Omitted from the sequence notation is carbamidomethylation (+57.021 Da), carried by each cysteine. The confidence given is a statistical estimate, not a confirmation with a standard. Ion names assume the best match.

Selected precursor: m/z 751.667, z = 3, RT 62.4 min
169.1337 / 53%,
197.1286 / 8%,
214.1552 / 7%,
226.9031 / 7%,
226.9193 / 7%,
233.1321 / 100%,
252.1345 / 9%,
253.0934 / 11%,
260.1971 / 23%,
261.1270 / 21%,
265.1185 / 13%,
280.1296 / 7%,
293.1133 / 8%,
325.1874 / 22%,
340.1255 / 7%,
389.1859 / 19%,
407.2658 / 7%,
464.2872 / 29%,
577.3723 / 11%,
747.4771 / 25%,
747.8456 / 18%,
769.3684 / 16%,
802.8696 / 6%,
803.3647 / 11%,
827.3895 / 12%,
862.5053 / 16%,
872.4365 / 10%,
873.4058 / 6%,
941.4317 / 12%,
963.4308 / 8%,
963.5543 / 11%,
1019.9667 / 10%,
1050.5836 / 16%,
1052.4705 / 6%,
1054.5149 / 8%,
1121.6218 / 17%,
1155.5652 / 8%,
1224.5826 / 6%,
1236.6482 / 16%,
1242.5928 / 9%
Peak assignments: 260.1971: y2, 769.3684: y13²⁺, 293.1133: b2, 265.1185: a2
Rank 1: YEEM[Oxidation]FPAFSDSRECN[Deamidated]LLK
Assignment confidence: doubtful
Measured neutral mass: 2251.979 Da

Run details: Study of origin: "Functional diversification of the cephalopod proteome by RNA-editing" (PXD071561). Material from Doryteuthis pealeii was analysed. The proteins underwent trypsin digestion. Precursors were fragmented using HCD; instrument: Orbitrap Exploris 480.